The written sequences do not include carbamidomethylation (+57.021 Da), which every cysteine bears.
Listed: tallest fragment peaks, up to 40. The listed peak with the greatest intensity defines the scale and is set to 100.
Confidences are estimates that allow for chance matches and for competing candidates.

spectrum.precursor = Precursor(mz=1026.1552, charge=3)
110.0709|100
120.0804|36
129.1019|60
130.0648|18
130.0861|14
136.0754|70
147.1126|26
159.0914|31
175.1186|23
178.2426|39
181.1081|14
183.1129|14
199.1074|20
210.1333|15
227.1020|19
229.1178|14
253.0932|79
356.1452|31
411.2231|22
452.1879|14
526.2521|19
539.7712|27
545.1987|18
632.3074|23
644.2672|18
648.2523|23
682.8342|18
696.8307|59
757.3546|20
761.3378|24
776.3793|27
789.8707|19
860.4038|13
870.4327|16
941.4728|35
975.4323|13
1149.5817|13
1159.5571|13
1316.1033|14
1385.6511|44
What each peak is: 147.11: y1, 411.22: y3, 526.25: y4, 1159.56: y9, 1385.65: y11, 253.09: b2, 545.20: b4, 644.27: b5, 757.35: b6, 870.43: b7, 941.47: b8, 539.77: b9(2+), 1149.58: b10, 632.31: b11(2+), 696.83: b12(2+), 789.87: b13(2+), 129.10: y1-H2O, 130.09: y1-NH3, 199.11: internal PE-CO, 227.10: internal PE, 229.12: internal EV, 356.15: internal PEE, 452.19: internal HANE, 648.25: internal PEEYE, 761.34: internal PEEYEL, 110.07: H immonium, 136.08: Y immonium, 159.09: W immonium
Plausible peptides: {"HDYEVLLAHANEWLPEEYELVDYTK": "secure"}
Mods: none
Calculated mass: 3075.4502 Da
Precursor error: -2.1 ppm
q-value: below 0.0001

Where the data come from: Sample species: Prevotella intermedia ATCC 25611 = DSM 20706. Sample details: strain: ATCC 25611; medium: brain-heart infusion and tryptic soy broth with hemin, vitamin K and cysteine; time: 24 h growth. Enzymatic digestion was performed using trypsin. The mass spectrometer used for acquisition was Orbitrap Fusion Lumos.